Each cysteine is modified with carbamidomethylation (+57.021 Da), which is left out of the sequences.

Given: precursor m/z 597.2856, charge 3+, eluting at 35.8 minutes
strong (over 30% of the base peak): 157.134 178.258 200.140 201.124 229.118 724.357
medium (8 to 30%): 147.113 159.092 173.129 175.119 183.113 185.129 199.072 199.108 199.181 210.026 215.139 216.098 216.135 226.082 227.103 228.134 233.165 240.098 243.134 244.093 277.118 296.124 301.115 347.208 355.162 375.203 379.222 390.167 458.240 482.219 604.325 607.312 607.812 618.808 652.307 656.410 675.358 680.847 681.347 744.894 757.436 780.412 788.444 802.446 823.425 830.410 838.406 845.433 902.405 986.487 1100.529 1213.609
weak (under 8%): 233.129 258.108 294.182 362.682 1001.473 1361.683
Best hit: NEGVIEFVSYSDM(+15.99)KR
Estimated probability: 0.90
Molecular formula: C77H120N20O27S; Precursor error: -0.2 ppm; Matched intensity: 13%; Cleavages seen: 7 of 14; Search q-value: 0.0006; Source protein: Serine/arginine-rich splicing factor 4 (SRSF4, Q08170); Residues: 141-155; Precursor neutral mass: 1788.835 Da; Stretches of unproven order: V4-F7, S9-Y10, S11-K14
Assigned peaks:
175.119	y1
216.098	a2
226.082	b2-H2O
244.093	b2
301.115	b3
652.307	y5
838.406	y14^2+
902.405	y7
1001.473	y8
Likely co-fragmented peptide: VEAKFINYVKNCFR (3+), giving b2 229.118, y3 482.219, y5 724.357, b7 802.446, y6 823.425, y7 986.487, y8 1100.529, y9 1213.609

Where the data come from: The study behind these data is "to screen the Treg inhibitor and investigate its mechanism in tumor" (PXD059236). The biological material was derived from Homo sapiens. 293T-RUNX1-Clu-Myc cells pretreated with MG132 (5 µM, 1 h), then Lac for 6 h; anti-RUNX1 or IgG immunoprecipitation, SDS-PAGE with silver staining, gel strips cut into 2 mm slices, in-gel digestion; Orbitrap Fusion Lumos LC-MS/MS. Sample details: strain: HEK293T expressing RUNX1-Clu-Myc; genotype: overexpression of RUNX1-Clu-Myc; treatment: MG132 then Lanatoside C; dose: MG132 5 µM; time: MG132 1 h, then Lanatoside C 6 h. Proteins were proteolysed with trypsin. Mass spectrometer Orbitrap Fusion Lumos, fragmentation HCD.